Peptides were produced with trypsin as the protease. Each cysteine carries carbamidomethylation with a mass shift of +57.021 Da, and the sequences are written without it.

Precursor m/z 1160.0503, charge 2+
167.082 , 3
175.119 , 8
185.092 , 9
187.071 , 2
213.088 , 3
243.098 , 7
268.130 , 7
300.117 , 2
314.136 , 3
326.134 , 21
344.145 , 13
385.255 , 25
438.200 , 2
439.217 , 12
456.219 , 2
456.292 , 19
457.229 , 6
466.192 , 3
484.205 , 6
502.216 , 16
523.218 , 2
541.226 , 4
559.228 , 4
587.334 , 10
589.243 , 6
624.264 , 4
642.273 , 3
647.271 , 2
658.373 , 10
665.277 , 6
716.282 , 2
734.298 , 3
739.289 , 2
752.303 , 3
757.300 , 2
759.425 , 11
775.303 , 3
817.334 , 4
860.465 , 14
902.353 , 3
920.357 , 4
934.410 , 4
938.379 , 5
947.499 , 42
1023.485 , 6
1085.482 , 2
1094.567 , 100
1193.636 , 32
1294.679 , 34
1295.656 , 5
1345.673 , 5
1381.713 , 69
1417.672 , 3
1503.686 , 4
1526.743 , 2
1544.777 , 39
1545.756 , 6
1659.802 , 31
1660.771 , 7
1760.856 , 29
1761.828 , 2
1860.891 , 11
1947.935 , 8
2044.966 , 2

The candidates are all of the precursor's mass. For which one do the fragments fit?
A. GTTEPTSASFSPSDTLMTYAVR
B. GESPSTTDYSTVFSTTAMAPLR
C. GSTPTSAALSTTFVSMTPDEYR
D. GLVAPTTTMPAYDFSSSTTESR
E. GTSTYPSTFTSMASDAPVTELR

The answer is GESPSTTDYSTVFSTTAMAPLR, option B.

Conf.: secure
Matched peaks:
* 167.082 = internal SP-H2O
* 175.119 = y1
* 185.092 = internal SP
* 187.071 = b2
* 314.136 = internal ESP
* 385.255 = y3
* 456.292 = y4
* 502.216 = internal PSTTD
* 541.226 = b6-H2O
* 559.228 = b6
* 587.334 = y5
* 642.273 = b7-H2O
* 658.373 = y6
* 665.277 = internal PSTTDY
* 757.300 = b8-H2O
* 759.425 = y7
* 775.303 = b8
* 860.465 = y8
* 920.357 = b9-H2O
* 938.379 = b9
* 947.499 = y9
* 1023.485 = y19 2+
* 1094.567 = y10
* 1193.636 = y11
* 1294.679 = y12
* 1381.713 = y13
* 1544.777 = y14
* 1659.802 = y15
* 1760.856 = y16